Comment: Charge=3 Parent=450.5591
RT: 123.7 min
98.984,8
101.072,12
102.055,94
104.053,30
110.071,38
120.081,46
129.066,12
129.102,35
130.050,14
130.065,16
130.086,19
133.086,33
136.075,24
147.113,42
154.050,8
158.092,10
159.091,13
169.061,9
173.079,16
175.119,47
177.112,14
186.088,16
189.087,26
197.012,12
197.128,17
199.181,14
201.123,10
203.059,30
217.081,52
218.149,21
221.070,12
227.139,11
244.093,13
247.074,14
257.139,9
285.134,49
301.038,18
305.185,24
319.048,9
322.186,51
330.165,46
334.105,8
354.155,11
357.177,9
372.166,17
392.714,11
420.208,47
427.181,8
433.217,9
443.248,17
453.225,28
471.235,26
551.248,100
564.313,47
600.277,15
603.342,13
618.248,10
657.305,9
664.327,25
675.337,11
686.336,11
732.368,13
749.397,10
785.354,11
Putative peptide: SELLNELMDSAK
Est. probability: 99%
PTMs: none | Molecular formula: C56H96N14O22S | Precursor mass error: +0.8 ppm | Matched intensity: 43% | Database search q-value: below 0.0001 | From protein: Small ribosomal subunit protein mS39 (PTCD3, Q96EY7) | Location: 608-619 | Taxon: Homo sapiens
Labelled peaks:
551.248	y5
102.055	Imm-E
217.081	b2
420.208	y4
330.165	b3
147.113	y1
129.102	y1-H2O
104.053	Imm-M
189.087	a2
664.327	y6
305.185	y3
218.149	y2
130.086	y1-NH3
443.248	b4
686.336	b6
675.337	p 2+
201.123	y2-NH3
357.177	int. LNE
334.105	int. MDS

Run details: The study's record names Homo sapiens and Mus musculus. The sample was digested using trypsin. Recorded on Q Exactive.